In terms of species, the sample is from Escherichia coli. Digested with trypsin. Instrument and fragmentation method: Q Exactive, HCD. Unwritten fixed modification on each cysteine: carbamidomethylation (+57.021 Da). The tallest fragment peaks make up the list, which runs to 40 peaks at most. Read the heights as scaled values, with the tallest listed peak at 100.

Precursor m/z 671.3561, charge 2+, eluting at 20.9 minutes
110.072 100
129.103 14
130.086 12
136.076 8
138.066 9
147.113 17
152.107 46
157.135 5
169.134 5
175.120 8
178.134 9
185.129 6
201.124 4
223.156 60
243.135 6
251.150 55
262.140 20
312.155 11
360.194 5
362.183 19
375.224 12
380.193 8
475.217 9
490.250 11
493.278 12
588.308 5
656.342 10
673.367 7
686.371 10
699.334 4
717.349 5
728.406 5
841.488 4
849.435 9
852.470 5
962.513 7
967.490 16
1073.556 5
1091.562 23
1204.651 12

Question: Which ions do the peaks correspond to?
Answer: 110.072 [imm. H] | 129.103 [y1-H2O] | 130.086 [y1-NH3] | 136.076 [imm. Y] | 147.113 [y1] | 223.156 [a2] | 243.135 [internal LE] | 251.150 [b2] | 262.140 [y2] | 312.155 [internal K[+68.0262]D] | 360.194 [internal YK[+68.0262]] | 362.183 [b3-H2O] | 375.224 [y3] | 380.193 [b3] | 475.217 [internal YK[+68.0262]D] | 490.250 [y4] | 493.278 [b4] | 588.308 [internal LYK[+68.0262]D] | 656.342 [b5] | 686.371 [y5] | 849.435 [y6] | 852.470 [b6] | 962.513 [y7] | 967.490 [b7] | 1073.556 [y8-H2O] | 1091.562 [y8] | 1204.651 [y9]

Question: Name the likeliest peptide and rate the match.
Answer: HLELYK[+68.0262]DIDK
Confidence: 0.99